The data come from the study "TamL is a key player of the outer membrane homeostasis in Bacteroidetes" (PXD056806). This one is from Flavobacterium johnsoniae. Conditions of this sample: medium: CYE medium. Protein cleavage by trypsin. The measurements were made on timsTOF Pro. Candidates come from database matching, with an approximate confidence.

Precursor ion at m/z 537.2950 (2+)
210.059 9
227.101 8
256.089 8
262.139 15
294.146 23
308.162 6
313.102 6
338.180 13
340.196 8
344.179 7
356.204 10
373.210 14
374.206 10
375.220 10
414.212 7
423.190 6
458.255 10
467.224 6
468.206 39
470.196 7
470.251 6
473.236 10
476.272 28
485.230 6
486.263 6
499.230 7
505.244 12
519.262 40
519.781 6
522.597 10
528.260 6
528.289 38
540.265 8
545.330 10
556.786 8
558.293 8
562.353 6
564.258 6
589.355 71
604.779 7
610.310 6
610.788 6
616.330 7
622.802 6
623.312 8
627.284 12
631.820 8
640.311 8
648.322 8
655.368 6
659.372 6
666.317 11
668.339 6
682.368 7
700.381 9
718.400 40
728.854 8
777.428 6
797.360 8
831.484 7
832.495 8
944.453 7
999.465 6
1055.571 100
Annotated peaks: y2 (262.14), b3-H2O (338.18), int(EIT) (344.18), y3 (375.22), y4-H2O (458.26), b4-H2O (467.22), b4-NH3 (468.21), y4 (476.27), b4 (485.23), p-H2O++ (528.29), y5 (589.36), y6-H2O (700.38), y6 (718.40), y7 (831.48)
Match: QNLEITLDK
Match confidence: confident, 99%
Explained intensity: 36% | Taxon: Flavobacterium johnsoniae | Measured neutral mass: 1072.575 Da